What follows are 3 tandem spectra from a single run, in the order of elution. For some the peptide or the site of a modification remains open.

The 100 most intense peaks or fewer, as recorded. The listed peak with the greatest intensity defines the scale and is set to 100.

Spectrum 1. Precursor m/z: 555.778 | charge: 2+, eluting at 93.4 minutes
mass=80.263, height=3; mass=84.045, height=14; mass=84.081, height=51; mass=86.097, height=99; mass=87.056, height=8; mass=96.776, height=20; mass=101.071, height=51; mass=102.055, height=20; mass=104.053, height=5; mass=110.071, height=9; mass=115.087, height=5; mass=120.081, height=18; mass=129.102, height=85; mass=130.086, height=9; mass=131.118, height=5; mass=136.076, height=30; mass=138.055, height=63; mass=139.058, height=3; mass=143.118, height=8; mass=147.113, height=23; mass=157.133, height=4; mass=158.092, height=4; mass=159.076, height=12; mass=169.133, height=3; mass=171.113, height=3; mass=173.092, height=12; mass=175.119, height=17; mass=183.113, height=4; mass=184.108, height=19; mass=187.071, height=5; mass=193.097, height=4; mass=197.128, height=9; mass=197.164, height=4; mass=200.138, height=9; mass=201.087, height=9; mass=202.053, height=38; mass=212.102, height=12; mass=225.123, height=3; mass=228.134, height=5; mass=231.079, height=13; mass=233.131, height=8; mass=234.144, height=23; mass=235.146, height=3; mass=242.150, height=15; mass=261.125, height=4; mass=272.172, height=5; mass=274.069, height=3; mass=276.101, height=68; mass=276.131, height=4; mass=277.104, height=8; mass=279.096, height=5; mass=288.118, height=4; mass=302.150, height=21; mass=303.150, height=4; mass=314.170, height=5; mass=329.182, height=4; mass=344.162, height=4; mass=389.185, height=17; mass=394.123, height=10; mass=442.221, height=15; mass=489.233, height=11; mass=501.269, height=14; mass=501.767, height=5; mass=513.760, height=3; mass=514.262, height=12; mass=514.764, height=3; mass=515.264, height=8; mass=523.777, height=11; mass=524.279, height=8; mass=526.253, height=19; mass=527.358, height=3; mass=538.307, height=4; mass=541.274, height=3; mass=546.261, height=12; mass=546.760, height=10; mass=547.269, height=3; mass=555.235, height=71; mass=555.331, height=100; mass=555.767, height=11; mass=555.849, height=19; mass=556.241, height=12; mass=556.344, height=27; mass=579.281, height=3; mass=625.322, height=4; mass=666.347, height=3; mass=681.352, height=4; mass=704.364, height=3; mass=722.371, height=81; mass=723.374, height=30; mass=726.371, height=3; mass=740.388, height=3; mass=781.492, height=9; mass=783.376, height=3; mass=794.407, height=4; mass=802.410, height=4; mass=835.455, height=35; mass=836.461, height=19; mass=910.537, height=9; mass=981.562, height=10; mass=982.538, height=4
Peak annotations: 147.113 is y(1), 234.144 is y(2), 526.253 is y(4), 625.322 is y(5), 722.371 is y(6), 835.455 is y(7), 276.101 is b(2), 389.185 is b(3), 129.102 is y(1)-H2O, 130.086 is y(1)-NH3, 704.364 is y(6)-H2O, 212.102 is b(2)-CH4SO, 101.071 is a(1), 523.777 is parent-CH4SO^2+, 489.233 is PVYE internal, 84.045 is immonium E-H2O, 84.081 is immonium K-NH3, 86.097 is immonium L/I, 102.055 is immonium E, 104.053 is immonium M, 136.076 is immonium Y, 235.146 is y(2) isotope, 277.104 is b(2) isotope, 524.279 is parent-CH4SO^2+ isotope, 723.374 is y(6) isotope, 836.461 is y(7) isotope
Peptide: (cam)-AM(ox)LPVYESK
Posterior probability: 0.90
Calculated mass: 1109.5427 Da
Matched intensity: 48%
Observed mass: 1109.541 Da

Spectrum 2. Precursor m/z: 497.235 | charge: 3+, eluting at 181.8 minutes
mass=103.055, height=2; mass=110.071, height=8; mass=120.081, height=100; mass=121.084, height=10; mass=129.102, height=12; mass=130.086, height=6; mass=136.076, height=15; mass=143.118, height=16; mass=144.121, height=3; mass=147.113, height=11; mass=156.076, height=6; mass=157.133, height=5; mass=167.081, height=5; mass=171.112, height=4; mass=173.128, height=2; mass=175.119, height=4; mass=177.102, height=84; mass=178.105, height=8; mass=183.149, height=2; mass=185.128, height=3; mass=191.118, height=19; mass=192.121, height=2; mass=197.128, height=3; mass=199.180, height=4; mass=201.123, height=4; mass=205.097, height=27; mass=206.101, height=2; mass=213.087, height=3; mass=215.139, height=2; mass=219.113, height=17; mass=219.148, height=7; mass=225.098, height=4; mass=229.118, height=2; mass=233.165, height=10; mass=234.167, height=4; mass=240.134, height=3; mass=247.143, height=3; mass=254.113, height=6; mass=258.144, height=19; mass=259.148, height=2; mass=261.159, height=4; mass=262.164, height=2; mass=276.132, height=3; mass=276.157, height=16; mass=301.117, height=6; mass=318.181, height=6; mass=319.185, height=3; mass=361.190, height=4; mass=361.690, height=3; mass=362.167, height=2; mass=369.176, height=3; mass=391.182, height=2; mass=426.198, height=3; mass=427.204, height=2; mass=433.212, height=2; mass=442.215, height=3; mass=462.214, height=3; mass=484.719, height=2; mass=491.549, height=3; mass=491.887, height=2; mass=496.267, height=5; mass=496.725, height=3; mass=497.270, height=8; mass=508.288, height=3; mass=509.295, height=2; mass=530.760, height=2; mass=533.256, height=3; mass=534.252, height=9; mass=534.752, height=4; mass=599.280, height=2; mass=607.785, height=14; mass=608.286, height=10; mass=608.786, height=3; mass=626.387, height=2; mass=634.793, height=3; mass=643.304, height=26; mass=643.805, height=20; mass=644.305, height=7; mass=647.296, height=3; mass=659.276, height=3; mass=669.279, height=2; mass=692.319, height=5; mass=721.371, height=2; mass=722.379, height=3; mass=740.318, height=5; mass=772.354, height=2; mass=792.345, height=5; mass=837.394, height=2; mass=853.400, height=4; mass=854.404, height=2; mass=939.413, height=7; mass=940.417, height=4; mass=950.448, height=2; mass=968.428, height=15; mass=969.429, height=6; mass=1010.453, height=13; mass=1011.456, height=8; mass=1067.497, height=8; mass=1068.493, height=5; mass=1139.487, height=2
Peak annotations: 147.113 is y(1), 276.157 is y(2), 391.182 is y(3), 462.214 is y(4), 533.256 is y(5), 647.296 is y(6), 968.428 is y(9), 484.719 is y(9)^2+, 1067.497 is y(10), 534.252 is y(10)^2+, 607.785 is y(11)^2+, 643.304 is y(12)^2+, 205.097 is b(2), 276.132 is b(3), 659.276 is b(6), 129.102 is y(1)-H2O, 130.086 is y(1)-NH3, 258.144 is y(2)-H2O, 634.793 is y(12)-NH3^2+, 177.102 is a(2), 157.133 is LA-CO internal, 185.128 is LA internal, 191.118 is FA-CO internal, 219.113 is FA internal, 219.148 is FV-CO internal, 247.143 is FV internal, 318.181 is AFV internal, 120.081 is immonium F, 121.084 is immonium F isotope, 178.105 is a(2) isotope, 192.121 is FA-CO internal isotope, 206.101 is b(2) isotope, 259.148 is y(2)-H2O isotope, 319.185 is AFV internal isotope, 534.752 is y(10)^2+ isotope, 608.286 is y(11)^2+ isotope, 608.786 is y(11)^2+ 2nd isotope, 643.805 is y(12)^2+ isotope, 644.305 is y(12)^2+ 2nd isotope, 969.429 is y(9) isotope, 1068.493 is y(10) isotope
Peptide: GFAFVDLANAADEK and a sodium ion in place of a proton (+21.982 Da), position not fixed by the fragments
Posterior probability: 0.90
Observed mass: 1488.683 Da

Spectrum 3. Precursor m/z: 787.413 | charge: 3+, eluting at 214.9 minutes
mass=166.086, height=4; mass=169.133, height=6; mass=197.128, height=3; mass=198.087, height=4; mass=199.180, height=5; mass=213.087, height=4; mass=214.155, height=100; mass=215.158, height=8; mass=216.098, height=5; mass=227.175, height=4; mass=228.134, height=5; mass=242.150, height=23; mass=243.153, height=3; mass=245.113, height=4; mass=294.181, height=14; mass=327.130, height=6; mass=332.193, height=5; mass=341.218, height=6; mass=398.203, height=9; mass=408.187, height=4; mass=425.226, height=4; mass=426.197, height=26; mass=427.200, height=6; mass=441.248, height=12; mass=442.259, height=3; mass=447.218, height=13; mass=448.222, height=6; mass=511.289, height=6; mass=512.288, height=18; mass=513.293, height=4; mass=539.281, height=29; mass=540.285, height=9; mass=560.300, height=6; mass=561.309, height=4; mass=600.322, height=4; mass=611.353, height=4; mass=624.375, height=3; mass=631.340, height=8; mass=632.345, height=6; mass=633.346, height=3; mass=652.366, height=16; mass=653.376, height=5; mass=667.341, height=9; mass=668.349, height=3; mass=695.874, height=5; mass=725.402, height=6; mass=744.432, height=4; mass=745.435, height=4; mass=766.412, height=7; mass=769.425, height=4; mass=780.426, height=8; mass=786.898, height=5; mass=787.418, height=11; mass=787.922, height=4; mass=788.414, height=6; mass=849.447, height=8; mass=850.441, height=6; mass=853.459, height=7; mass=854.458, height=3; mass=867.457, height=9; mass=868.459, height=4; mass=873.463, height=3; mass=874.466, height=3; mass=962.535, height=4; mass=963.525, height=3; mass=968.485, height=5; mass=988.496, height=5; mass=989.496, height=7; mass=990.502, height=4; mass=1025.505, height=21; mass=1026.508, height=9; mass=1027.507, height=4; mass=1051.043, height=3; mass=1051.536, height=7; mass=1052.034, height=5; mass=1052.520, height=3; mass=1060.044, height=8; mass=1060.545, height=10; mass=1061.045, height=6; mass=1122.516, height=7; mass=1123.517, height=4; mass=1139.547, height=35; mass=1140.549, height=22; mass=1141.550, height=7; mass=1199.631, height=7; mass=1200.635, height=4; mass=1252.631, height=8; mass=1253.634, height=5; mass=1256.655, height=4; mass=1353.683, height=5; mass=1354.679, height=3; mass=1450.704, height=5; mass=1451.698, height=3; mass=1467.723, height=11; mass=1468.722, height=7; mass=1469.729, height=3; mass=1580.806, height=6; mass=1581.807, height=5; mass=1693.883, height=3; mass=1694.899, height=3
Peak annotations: 294.181 is y(2), 441.248 is y(3), 512.288 is y(4), 611.353 is y(5), 725.402 is y(6), 853.459 is y(7), 968.485 is y(8), 1025.505 is y(9), 1139.547 is y(10), 1252.631 is y(11), 1353.683 is y(12), 1467.723 is y(13), 1580.806 is y(14), 1693.883 is y(15), 1060.044 is y(20)^2+, 242.150 is b(2), 667.341 is b(7), 780.426 is b(8), 1122.516 is y(10)-NH3, 1450.704 is y(13)-NH3, 1051.043 is y(20)-H2O^2+, 1051.536 is y(20)-NH3^2+, 214.155 is a(2), 787.418 is parent^3+, 198.087 is NT-H2O internal, 199.180 is II-CO internal, 213.087 is PD internal, 216.098 is NT internal, 227.175 is II internal, 228.134 is IN internal, 327.130 is PDGG internal, 341.218 is IIN internal, 426.197 is PDGGV internal, 539.281 is PDGGVI internal, 215.158 is a(2) isotope, 243.153 is b(2) isotope, 427.200 is PDGGV internal isotope, 513.293 is y(4) isotope, 540.285 is PDGGVI internal isotope, 668.349 is b(7) isotope, 854.458 is y(7) isotope, 1026.508 is y(9) isotope, 1027.507 is y(9) 2nd isotope, 1052.034 is y(20)-NH3^2+ isotope, 1060.545 is y(20)^2+ isotope, 1061.045 is y(20)^2+ 2nd isotope, 1123.517 is y(10)-NH3 isotope, 1140.549 is y(10) isotope, 1141.550 is y(10) 2nd isotope, 1253.634 is y(11) isotope, 1354.679 is y(12) isotope, 1451.698 is y(13)-NH3 isotope, 1468.722 is y(13) isotope, 1469.729 is y(13) 2nd isotope, 1581.807 is y(14) isotope, 1694.899 is y(15) isotope
Peptide: (cam)-ALPDGGVIINTLNGDQNVAFFK
Posterior probability: 0.55
Observed mass: 2359.217 Da

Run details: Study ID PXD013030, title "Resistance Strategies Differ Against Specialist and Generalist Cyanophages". Experimental condition: organism: Synechococcus; treatment: cyanophage infection. Protease: trypsin. Instrument: Q Exactive; fragmentation: HCD.